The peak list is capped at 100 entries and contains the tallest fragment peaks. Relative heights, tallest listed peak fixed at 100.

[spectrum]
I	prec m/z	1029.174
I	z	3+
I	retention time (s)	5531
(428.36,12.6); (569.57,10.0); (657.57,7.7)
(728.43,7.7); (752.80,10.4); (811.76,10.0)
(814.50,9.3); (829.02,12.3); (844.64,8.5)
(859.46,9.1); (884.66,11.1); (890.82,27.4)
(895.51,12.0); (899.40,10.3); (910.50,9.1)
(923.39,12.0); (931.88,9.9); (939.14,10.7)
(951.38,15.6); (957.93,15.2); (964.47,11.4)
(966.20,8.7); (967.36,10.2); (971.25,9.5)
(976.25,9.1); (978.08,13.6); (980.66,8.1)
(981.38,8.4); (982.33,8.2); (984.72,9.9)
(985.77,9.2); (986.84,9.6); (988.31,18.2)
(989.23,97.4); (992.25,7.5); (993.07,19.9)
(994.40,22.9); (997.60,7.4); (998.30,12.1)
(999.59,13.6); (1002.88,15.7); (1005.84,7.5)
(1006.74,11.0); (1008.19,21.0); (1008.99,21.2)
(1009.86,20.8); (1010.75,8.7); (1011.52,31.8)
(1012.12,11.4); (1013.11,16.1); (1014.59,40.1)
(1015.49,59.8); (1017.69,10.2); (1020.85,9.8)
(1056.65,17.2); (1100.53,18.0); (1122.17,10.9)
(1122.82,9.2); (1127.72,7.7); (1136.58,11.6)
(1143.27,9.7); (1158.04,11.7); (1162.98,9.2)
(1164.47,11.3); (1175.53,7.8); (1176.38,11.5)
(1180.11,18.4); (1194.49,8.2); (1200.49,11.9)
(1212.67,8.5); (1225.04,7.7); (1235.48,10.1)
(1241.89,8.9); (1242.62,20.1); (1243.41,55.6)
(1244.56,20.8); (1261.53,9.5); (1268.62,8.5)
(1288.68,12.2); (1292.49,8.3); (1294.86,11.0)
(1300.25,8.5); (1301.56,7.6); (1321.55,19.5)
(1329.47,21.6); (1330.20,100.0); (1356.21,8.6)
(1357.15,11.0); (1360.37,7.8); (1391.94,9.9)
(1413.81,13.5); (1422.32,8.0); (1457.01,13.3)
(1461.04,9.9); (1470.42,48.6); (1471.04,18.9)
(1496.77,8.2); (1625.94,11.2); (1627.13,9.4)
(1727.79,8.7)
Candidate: [Carbamidomethyl]-SKIVEYLQSYDEITAMTGDGVNDAPALK
Estimated probability: 55%
Not ruled out: SK[Carbamidomethyl]IVEYLQSYDEITAMTGDGVNDAPALK [20%]; SKIVE[Carbamidomethyl]YLQSYDEITAMTGDGVNDAPALK [5%]
Protein: Sarcoplasmic/endoplasmic reticulum calcium ATPase 1 (Atp2a1, Q8R429) | Protein positions: 685-712 | Species: Mus musculus | Precursor neutral mass: 3084.500 Da
Fragment ions under the best match: {"428.36": "y_4", "728.43": "y_7", "884.66": "y_9", "899.40": "b_15^2", "999.59": "y_10", "1015.49": "b_17^2", "1056.65": "y_11", "1268.62": "b_10", "1288.68": "y_13", "1301.56": "y_24^2", "1413.81": "b_26^2", "1470.42": "b_27^2", "1625.94": "b_13", "1627.13": "b_13 iso1"}

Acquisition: The sample was obtained from Mus musculus. Cleavage enzyme: trypsin. Recorded on LTQ Orbitrap Elite. Fragment masses are of low resolution, good to about 0.5 m/z.